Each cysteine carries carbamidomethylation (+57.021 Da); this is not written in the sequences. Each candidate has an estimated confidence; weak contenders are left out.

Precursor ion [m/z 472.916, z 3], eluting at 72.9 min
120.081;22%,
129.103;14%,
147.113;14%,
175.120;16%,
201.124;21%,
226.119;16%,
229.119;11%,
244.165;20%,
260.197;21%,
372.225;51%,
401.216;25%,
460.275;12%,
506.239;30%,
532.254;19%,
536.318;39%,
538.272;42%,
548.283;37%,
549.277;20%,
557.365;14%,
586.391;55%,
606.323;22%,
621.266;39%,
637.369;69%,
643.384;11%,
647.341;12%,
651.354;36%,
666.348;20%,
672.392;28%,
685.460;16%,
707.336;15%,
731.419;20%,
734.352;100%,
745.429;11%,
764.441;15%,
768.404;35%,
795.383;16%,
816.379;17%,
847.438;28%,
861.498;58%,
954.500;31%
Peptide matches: {"QVHTTPFSFPQK": "90%"}
Mods: none | Molecular formula: C66H97N17O18 | Calculated mass: 1415.7197 Da | Share of listed intensity explained: 13% | Bond coverage: 3 of 11 | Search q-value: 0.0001 | Order not fixed by the main ion series: Q1-F7, S8-F9, P10-Q11
Assigned peaks:
120.081;22% = immonium F,
129.103;14% = y1-H2O,
147.113;14% = y1,
175.120;16% = unassigned,
201.124;21% = unassigned,
226.119;16% = unassigned,
229.119;11% = unassigned,
244.165;20% = unassigned,
260.197;21% = unassigned,
372.225;51% = y3,
401.216;25% = unassigned,
460.275;12% = unassigned,
506.239;30% = unassigned,
532.254;19% = unassigned,
536.318;39% = unassigned,
538.272;42% = unassigned,
548.283;37% = unassigned,
549.277;20% = b5-H2O,
557.365;14% = unassigned,
586.391;55% = unassigned,
606.323;22% = y5,
621.266;39% = unassigned,
637.369;69% = unassigned,
643.384;11% = unassigned,
647.341;12% = unassigned,
651.354;36% = unassigned,
666.348;20% = unassigned,
672.392;28% = unassigned,
685.460;16% = unassigned,
707.336;15% = unassigned,
731.419;20% = unassigned,
734.352;100% = unassigned,
745.429;11% = unassigned,
764.441;15% = unassigned,
768.404;35% = unassigned,
795.383;16% = unassigned,
816.379;17% = unassigned,
847.438;28% = unassigned,
861.498;58% = unassigned,
954.500;31% = unassigned
Probable co-eluting peptide: EVVETPLLHPER (3+), giving 175.120 = y1 | 229.119 = b2 | 401.216 = y3 | 538.272 = y4 | 651.354 = y5 | 764.441 = y6 | 861.498 = y7

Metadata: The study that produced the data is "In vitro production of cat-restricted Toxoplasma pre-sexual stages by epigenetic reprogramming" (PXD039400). Organisms in this study: Homo sapiens and Toxoplasma gondii RH. The sample: strain: RH AP2XII-1 mAID / AP2XI-2 mAID; material: infected human foreskin fibroblast cells; genotype: AP2XII-1 and AP2XI-2 conditional double knockdown (auxin-inducible degron); treatment: indole-3-acetic acid (AP2 depletion); time: 48 h; medium: DMEM with 10% fetal bovine serum. Proteins were proteolysed with trypsin. Acquired on Q Exactive HF.